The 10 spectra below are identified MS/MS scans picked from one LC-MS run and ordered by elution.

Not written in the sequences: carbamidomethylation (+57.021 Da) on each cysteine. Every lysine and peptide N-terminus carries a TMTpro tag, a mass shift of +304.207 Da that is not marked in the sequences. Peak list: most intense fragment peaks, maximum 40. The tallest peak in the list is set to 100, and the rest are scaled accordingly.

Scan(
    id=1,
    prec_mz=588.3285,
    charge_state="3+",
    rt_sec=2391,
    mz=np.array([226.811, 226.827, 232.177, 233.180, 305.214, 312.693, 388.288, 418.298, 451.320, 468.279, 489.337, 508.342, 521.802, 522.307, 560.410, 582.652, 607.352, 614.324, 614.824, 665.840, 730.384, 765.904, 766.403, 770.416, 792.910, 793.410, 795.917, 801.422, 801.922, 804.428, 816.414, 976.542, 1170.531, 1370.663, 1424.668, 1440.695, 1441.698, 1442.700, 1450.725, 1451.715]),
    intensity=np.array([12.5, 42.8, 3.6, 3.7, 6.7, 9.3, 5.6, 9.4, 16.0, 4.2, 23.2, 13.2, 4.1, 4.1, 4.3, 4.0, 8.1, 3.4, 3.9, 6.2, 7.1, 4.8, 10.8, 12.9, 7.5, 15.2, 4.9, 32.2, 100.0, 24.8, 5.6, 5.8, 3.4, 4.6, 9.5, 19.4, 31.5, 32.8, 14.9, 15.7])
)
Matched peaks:
- 451.32: y1 +K
- 508.34: y2 +G
- 976.54: y6
- 468.28: b1 +Y
- 312.69: b2++ +R
- 607.35: b2-NH3
- 770.42: b3-NH3
- 582.65: p-NH3+++
- 305.21: intact tag
What it could be:
1. YRYPENQGK (prob. 90%)
Mass error: -1.3 ppm
Intensity explained: 15%
Bond coverage: 5 of 8
Precursor neutral mass: 1761.964 Da

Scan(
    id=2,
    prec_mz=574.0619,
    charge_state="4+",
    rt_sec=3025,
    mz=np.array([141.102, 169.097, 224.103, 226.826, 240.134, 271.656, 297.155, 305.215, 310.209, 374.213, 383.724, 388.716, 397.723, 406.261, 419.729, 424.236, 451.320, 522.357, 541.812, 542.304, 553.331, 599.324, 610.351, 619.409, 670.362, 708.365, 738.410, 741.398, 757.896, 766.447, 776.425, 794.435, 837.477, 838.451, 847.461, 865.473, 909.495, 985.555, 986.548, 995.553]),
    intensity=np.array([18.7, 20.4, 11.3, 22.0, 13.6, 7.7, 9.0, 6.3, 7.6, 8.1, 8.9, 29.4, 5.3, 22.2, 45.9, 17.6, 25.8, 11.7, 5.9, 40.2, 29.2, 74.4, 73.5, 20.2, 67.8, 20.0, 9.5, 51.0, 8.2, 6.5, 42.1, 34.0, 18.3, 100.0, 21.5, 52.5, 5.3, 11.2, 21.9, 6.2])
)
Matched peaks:
- 451.32: y1 +K
- 522.36: y2 +A
- 619.41: y3 +P
- 310.21: y3++
- 738.41: b4
- 837.48: b5 +V
- 995.55: b7 +AS
- 708.37: b11++
- 757.90: b12++ +V
- 305.22: intact tag
What it could be:
1. AAQYVASHPGEVCPAK (prob. 90%)
Mass error: +0.1 ppm
Intensity explained: 13%
Bond coverage: 8 of 15
Precursor neutral mass: 2292.218 Da

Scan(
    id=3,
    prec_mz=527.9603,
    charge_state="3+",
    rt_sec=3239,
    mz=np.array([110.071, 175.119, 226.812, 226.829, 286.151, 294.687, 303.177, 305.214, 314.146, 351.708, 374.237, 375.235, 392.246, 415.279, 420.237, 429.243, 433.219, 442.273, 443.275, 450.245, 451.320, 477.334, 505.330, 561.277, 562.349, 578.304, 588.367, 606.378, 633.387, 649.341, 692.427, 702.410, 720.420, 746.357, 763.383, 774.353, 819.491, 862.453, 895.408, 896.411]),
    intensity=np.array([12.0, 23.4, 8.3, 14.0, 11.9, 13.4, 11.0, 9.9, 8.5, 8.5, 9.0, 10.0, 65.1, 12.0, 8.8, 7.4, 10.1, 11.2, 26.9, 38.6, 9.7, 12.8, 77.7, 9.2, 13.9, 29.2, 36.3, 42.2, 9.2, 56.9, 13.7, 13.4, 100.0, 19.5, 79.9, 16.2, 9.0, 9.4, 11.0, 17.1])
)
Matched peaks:
- 175.12: y1 +R
- 303.18: y2 +Q
- 450.25: y3 +F
- 578.30: y4 +Q
- 649.34: y5 +A
- 763.38: y6 +N
- 862.45: y7 +V
- 392.25: b1 +S
- 505.33: b2 +L
- 606.38: b3 +T
- 720.42: b4 +N
- 819.49: b5 +V
- 286.15: y2-NH3
- 433.22: y3-NH3
- 561.28: y4-NH3
- 746.36: y6-NH3
- 588.37: b3-H2O
- 702.41: b4-H2O
- 477.33: a2
- 692.43: a4
- 314.15: internal NAQ
- 305.21: intact tag
What it could be:
1. SLTNVNAQFQR (prob. 99%)
Mass error: -0.3 ppm
Intensity explained: 76%
Bond coverage: 10 of 10
Precursor neutral mass: 1580.859 Da

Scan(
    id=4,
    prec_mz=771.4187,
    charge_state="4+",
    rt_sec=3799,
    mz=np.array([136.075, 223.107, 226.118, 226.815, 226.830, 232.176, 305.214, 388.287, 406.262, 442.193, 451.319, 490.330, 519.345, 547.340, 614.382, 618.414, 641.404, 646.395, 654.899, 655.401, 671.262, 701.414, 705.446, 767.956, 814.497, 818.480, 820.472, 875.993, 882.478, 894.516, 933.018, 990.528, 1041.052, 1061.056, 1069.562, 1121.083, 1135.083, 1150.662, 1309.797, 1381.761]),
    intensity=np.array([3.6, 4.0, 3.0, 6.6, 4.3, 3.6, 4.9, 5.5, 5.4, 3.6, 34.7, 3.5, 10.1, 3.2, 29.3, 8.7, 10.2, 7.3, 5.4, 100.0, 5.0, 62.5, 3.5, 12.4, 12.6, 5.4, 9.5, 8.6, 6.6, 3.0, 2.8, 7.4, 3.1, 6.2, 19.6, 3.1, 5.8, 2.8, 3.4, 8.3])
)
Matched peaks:
- 451.32: y1 +K
- 614.38: y2 +Y
- 701.41: y3 +S
- 814.50: y4 +I
- 406.26: b1 +T
- 519.35: b2 +I
- 618.41: b3 +V
- 705.45: b4 +S
- 820.47: b5 +D
- 1309.80: b7 +GK
- 655.40: b7++
- 767.96: b9++ +PQ
- 818.48: b10++ +T
- 875.99: b11++ +D
- 933.02: b12++ +N
- 990.53: b13++ +D
- 1041.05: b14++ +T
- 1069.56: b15++ +G
- 1135.08: b16++ +M
- 646.40: b7-H2O++
- 1061.06: b15-NH3++
- 226.12: internal PQ
- 442.19: internal PQTD
- 490.33: internal GK
- 671.26: internal PQTDND
- 136.08: imm(Y)
- 305.21: intact tag
What it could be:
1. TIVSDGKPQTDNDTGMISYK (prob. 99%)
Mass error: -0.6 ppm
Intensity explained: 85%
Bond coverage: 17 of 19
Precursor neutral mass: 3081.646 Da

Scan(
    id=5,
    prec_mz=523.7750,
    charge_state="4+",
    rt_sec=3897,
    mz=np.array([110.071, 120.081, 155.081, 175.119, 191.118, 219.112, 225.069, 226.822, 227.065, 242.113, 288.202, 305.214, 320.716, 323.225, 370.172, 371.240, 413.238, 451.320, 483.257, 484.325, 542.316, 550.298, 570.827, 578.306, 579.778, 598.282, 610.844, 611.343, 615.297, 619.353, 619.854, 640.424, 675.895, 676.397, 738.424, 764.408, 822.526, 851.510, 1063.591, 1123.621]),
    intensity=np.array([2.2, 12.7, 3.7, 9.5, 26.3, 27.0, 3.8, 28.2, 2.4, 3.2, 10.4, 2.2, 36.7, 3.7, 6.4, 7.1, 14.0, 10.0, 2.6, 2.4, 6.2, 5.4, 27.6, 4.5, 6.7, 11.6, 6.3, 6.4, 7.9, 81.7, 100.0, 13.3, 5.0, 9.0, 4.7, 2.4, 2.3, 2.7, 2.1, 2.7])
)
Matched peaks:
- 175.12: y1 +R
- 288.20: y2 +L
- 550.30: y4 +FD
- 579.78: b8++
- 615.30: b9++ +A
- 110.07: imm(H)
- 120.08: imm(F)
- 305.21: intact tag
What it could be:
1. TMNTPHGDAITVFDLR (prob. 90%)
Mass error: -1.7 ppm
Intensity explained: 11%
Bond coverage: 5 of 15
Precursor neutral mass: 2091.071 Da

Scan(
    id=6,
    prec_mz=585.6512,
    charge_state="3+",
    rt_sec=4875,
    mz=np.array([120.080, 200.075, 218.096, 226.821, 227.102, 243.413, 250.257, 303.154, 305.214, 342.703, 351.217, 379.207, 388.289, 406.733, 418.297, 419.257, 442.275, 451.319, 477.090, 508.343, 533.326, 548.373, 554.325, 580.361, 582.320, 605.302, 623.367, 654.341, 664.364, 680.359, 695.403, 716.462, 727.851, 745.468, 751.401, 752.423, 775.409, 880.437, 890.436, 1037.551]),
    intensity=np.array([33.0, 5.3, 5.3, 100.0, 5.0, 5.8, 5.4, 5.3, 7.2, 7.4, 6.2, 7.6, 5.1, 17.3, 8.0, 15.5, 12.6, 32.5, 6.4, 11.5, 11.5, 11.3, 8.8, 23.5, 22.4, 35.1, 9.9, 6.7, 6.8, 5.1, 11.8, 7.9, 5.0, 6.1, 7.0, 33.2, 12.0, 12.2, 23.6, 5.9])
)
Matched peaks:
- 379.21: y3 +FGR
- 605.30: y5 +PE
- 303.15: y5++
- 775.41: y7 +GI
- 890.44: y8 +D
- 419.26: b1 +N
- 582.32: b2 +Y
- 695.40: b3 +L
- 752.42: b4 +G
- 1037.55: b7 +IDG
- 554.33: a2
- 120.08: imm(F)
- 305.21: intact tag
What it could be:
1. NYLGIDGIPEFGR (prob. 99%)
Mass error: -0.3 ppm
Intensity explained: 39%
Bond coverage: 9 of 12
Precursor neutral mass: 1753.932 Da

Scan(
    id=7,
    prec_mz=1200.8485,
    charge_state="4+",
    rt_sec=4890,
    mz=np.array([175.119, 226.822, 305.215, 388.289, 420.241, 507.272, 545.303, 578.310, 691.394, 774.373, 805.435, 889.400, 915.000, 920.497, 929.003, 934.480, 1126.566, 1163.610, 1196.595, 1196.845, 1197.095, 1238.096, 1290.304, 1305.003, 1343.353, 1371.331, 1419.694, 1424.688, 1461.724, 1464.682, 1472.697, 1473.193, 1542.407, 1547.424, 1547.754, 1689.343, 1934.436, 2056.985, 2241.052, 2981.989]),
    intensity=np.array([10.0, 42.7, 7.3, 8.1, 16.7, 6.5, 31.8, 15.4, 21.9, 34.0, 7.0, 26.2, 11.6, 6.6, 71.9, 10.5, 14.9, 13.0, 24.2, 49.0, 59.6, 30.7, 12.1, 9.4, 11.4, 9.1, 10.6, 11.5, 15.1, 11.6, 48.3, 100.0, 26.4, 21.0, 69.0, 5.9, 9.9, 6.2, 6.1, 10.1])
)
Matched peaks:
- 175.12: y1 +R
- 545.30: y4 +EIQ
- 774.37: y6 +ND
- 889.40: y7 +D
- 1238.10: y23++
- 1472.70: y27++
- 420.24: b1 +D
- 507.27: b2 +S
- 578.31: b3 +A
- 691.39: b4 +I
- 805.44: b5 +N
- 934.48: b6 +E
- 1424.69: b11
- 929.00: b12++ +K
- 1163.61: b16++
- 920.50: b12-NH3++
- 1196.60: p-NH3++++
- 305.22: intact tag
- 1196.85: p-NH3++++ isotope
- 1197.10: p-NH3++++ 2nd isotope
- 1473.19: y27++ isotope
What it could be:
1. DSAINEGFNTAKPWADAVISNRPFAGNTGSVDDNDEIQR (prob. 90%)
Mass error: -0.5 ppm
Intensity explained: 66%
Bond coverage: 13 of 38
Precursor neutral mass: 4799.365 Da

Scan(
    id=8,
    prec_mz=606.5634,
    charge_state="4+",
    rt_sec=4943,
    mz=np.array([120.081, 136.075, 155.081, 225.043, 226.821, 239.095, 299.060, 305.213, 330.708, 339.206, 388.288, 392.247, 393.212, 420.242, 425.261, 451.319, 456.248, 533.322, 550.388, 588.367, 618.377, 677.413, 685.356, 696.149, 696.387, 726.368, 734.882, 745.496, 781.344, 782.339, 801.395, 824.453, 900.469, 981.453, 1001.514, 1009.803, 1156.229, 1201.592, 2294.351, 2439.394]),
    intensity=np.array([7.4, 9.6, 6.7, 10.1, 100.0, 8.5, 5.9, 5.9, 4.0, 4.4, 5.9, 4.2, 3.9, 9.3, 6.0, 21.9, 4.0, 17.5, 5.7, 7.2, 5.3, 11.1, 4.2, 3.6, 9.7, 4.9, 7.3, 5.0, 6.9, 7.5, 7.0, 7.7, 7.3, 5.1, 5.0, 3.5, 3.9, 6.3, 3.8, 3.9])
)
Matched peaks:
- 425.26: y3 +HIR
- 801.40: y6 +NFD
- 900.47: y7 +V
- 1001.51: y8 +T
- 1201.59: y10 +AE
- 734.88: y13++ +PGI
- 420.24: b1 +D
- 533.32: b2 +I
- 696.39: b3 +Y
- 824.45: b4 +Q
- 726.37: y13-NH3++
- 392.25: a1
- 120.08: imm(F)
- 136.08: imm(Y)
- 305.21: intact tag
What it could be:
1. DIYQMPGIAETVNFDHIR (prob. 99%)
Mass error: -1.3 ppm
Intensity explained: 31%
Bond coverage: 10 of 17
Precursor neutral mass: 2422.224 Da

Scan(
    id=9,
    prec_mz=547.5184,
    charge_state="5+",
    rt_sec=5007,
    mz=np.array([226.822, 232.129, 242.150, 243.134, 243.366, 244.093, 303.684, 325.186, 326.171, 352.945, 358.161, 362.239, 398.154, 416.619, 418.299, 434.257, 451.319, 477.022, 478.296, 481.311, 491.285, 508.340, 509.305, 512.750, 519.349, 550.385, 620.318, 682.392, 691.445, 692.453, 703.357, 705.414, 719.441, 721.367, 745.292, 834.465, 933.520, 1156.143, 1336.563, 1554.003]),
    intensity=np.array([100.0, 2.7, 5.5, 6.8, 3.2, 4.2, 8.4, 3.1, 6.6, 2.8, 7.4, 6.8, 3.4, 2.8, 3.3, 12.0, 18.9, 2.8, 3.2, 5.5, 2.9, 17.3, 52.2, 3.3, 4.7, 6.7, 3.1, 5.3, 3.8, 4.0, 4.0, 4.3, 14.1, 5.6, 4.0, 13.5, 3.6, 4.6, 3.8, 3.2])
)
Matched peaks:
- 451.32: y1 +K
- 508.34: y2 +G
- 434.26: b1 +E
- 620.32: b3 +GE
- 721.37: b4 +T
- 933.52: b6 +LV
- 703.36: b4-H2O
- 242.15: internal VAA
- 325.19: internal PVGA
What it could be:
1. EGETLVVAAATGPVGATVGQIGK (prob. 90%)
Mass error: -0.5 ppm
Intensity explained: 20%
Bond coverage: 6 of 22
Precursor neutral mass: 2732.556 Da

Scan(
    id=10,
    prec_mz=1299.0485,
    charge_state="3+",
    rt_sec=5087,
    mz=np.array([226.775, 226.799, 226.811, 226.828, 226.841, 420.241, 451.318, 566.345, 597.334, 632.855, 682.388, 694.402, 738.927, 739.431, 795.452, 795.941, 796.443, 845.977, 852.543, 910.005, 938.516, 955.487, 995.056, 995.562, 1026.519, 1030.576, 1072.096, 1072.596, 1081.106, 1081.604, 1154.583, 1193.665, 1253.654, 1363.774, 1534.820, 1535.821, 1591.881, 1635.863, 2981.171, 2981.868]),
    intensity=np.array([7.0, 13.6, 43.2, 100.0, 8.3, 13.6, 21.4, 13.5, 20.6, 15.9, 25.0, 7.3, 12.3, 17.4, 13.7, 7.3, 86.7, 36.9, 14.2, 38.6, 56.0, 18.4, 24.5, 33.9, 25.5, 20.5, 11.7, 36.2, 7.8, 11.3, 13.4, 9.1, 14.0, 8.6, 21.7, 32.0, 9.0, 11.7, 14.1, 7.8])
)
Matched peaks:
- 451.32: y1 +K
- 566.35: y2 +D
- 694.40: y3 +Q
- 795.45: y4 +T
- 955.49: y5 +C
- 1026.52: y6 +A
- 1154.58: y7 +Q
- 1253.65: y8 +V
- 1534.82: y11 +PAI
- 1635.86: y12 +T
- 420.24: b1 +D
- 852.54: b2 +K
- 1193.67: b5 +PED
- 597.33: b5++
- 632.86: b6++ +A
- 1363.77: b7 +V
- 682.39: b7++
- 738.93: b8++ +L
- 1591.88: b9 +D
- 796.44: b9++
- 845.98: b10++ +V
- 910.01: b11++ +Q
- 938.52: b12++ +G
- 995.06: b13++ +I
- 1030.58: b14++ +A
- 1081.11: b15++ +T
- 1072.10: b15-H2O++
- 1072.60: b15-NH3++
- 739.43: b8++ isotope
- 995.56: b13++ isotope
- 1081.60: b15++ isotope
- 1535.82: y11 isotope
What it could be:
1. DKPEDAVLDVQGIATVTPAIVQACTQDK (prob. 99%)
Mass error: +0.2 ppm
Intensity explained: 78%
Bond coverage: 23 of 27
Precursor neutral mass: 3894.124 Da

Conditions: Digestion: trypsin. Acquisition was done on Orbitrap Fusion Lumos.